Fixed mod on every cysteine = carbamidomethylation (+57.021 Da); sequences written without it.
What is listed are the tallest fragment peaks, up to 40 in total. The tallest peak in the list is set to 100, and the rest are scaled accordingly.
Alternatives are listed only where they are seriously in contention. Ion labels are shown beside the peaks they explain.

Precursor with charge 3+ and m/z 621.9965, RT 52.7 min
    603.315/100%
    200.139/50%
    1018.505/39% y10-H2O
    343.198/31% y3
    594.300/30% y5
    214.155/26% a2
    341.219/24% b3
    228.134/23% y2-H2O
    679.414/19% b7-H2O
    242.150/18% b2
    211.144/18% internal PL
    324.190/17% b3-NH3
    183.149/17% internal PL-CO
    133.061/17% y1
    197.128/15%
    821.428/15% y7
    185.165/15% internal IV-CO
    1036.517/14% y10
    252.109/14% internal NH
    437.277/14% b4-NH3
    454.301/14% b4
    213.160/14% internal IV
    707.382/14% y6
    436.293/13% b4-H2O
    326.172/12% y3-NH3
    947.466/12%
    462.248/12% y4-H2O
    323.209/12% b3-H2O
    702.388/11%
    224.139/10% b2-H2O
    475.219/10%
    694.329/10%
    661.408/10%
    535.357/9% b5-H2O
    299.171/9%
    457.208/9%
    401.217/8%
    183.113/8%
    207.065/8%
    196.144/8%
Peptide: QIVLVGSMGGTNINHPLN, probability 0.99
Chemical formula: C80H134N24O25S; Calculated mass: 1862.9673 Da; Precursor mass error: +0.2 ppm; Matched intensity: 63%; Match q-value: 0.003; Specificity: one end was not made by the enzyme; Order not fixed by the main ion series: Q1-I2, V5-M8, G9-T11, N14-H15, P16-L17

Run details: Recorded for this sample: organism: Arabidopsis thaliana; strain: Columbia; material: leaf apoplastic fluid; genotype: wild type; extract: Lys-C/trypsin digest. Protease: trypsin. Precursors were fragmented using HCD; instrument: Q Exactive.